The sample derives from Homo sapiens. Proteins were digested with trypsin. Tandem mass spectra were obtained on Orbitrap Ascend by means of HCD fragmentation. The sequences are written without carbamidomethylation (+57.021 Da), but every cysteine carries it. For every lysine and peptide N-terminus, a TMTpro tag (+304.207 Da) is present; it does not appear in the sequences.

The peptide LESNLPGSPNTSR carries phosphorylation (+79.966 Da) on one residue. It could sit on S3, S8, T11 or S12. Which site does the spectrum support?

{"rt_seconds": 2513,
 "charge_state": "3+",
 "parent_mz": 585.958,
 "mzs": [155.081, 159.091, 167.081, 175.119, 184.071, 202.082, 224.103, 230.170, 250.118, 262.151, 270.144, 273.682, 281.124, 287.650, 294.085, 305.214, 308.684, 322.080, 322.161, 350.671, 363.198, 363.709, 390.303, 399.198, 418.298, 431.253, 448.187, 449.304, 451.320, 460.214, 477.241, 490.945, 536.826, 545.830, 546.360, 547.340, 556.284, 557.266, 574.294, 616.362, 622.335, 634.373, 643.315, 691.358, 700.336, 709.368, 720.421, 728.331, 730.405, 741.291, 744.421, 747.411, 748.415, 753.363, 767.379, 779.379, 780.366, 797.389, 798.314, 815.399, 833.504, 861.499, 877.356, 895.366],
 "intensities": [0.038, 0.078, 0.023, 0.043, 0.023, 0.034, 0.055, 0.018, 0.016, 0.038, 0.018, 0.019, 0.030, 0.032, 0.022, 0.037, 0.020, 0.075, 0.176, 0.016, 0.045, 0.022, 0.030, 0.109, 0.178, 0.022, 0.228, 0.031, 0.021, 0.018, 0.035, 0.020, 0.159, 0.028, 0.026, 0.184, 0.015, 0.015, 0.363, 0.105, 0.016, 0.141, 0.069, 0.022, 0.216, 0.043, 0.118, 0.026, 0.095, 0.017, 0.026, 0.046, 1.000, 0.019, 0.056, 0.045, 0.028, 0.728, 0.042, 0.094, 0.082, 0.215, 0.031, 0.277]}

What is seen for y3 at 363.198, y4 at 477.241 and y5 at 574.294 fits S8 and does not fit T11. When tested against y2 at 262.151, y3 at 363.198 and y5 at 574.294, the placement at S8 holds and the placement at S12 does not. The ion evidence from y8++ at 448.187, b4 at 748.415 and y8 at 895.366 matches a modified S8 and not a modification on S3. So it is S8: LESNLPGS[Phospho]PNTSR.

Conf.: 0.99
Peak identities:
mz,ion
748.415,b4
797.389,y8-H3PO4
574.294,y5
895.366,y8
448.187,y8++
700.336,y7-H3PO4
861.499,b5
547.340,b2
418.298,b1
322.161,y6-H3PO4++
634.373,b3
720.421,a4
399.198,y8-H3PO4++
616.362,b3-H2O
730.405,b4-H2O
833.504,a5
322.080,int(PGS[Phospho])
643.315,y6-H3PO4
363.198,y3
175.119,y1
798.314,y7
262.151,y2
155.081,int(PG)
305.214,tag ion
477.241,y4
202.082,int(SN)
287.650,y5++
877.356,y8-H2O
390.303,a1
184.071,int(SN-H2O)
460.214,y4-NH3
741.291,y6
350.671,y7-H3PO4++
557.266,y5-NH3
556.284,y5-H2O